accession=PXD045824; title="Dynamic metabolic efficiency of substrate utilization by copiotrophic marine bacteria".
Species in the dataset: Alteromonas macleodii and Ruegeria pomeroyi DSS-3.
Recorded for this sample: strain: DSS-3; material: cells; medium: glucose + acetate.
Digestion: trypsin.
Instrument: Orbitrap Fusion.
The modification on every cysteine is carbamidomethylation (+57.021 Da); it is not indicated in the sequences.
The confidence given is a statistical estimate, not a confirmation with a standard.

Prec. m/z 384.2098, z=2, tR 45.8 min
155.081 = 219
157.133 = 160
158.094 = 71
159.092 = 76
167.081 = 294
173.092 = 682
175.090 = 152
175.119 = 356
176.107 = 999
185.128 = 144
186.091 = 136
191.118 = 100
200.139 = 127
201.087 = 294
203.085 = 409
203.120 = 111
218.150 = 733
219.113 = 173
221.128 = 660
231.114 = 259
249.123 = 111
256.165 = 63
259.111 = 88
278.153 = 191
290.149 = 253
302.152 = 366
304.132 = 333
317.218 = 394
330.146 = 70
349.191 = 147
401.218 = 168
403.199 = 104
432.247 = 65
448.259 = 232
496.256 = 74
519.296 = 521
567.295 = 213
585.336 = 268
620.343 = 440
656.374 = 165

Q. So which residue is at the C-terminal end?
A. The residue is lysine (K).

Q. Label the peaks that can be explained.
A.
218.150  y(2)
317.218  y(3)
448.259  y(4)
519.296  y(5)
620.343  y(6)
249.123  b(2)
200.139  y(2)-H2O
231.114  b(2)-H2O
302.152  b(3)-H2O
221.128  a(2)
304.132  internal TAM
403.199  internal TAMV

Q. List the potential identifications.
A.
1) FTAMVAK | 99%